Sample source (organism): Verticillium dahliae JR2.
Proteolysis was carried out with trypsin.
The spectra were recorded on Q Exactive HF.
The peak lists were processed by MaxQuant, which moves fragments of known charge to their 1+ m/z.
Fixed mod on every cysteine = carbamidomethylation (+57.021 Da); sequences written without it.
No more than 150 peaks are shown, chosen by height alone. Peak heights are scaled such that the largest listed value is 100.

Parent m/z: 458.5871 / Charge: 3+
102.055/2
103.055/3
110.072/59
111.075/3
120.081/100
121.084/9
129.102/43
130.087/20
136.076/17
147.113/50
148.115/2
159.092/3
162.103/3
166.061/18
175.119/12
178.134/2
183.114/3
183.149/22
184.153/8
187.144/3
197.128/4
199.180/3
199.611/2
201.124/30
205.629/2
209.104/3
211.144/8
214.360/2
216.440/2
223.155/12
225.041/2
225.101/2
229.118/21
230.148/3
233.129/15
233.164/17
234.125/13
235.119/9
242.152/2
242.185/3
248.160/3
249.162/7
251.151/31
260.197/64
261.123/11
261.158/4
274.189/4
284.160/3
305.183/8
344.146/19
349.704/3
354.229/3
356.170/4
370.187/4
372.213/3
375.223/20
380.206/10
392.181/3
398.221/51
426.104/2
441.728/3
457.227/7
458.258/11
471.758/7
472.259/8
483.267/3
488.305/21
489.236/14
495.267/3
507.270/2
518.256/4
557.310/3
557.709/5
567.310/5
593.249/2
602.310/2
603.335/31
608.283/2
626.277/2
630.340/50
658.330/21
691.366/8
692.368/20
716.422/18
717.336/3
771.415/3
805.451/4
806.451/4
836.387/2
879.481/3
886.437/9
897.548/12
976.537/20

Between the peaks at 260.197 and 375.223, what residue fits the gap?
A gap of 115.026 fits aspartate (D), residue mass 115.027.

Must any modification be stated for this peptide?
No modification to report.

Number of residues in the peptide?
It contains 11 residues.

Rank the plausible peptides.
{"FIHPYLDIDLK": 0.99}

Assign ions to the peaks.
110.072: imm. H, 111.075: imm. H M+1, 120.081: imm. F, 121.084: imm. F M+1, 129.102: y1-H2O, 130.087: y1-NH3, 136.076: imm. Y, 147.113: y1, 148.115: y1 M+1, 199.611: b3^2, 201.124: int(LD-CO), 223.155: int(IH-CO), 229.118: int(LD), 233.129: int(PY-CO), 233.164: a2, 235.119: int(HP), 242.185: y2-H2O, 251.151: int(IH), 260.197: y2, 261.123: int(PY), 261.158: b2, 344.146: int(DID), 349.704: y6-H2O^2, 375.223: y3, 380.206: b3-H2O, 392.181: int(YLD), 398.221: b3, 457.227: int(LDID), 488.305: y4, 489.236: int(PYLD), 495.267: b4, 557.310: y9^2, 603.335: y5, 630.340: a5, 658.330: b5, 716.422: y6, 771.415: b6, 879.481: y7, 886.437: b7, 976.537: y8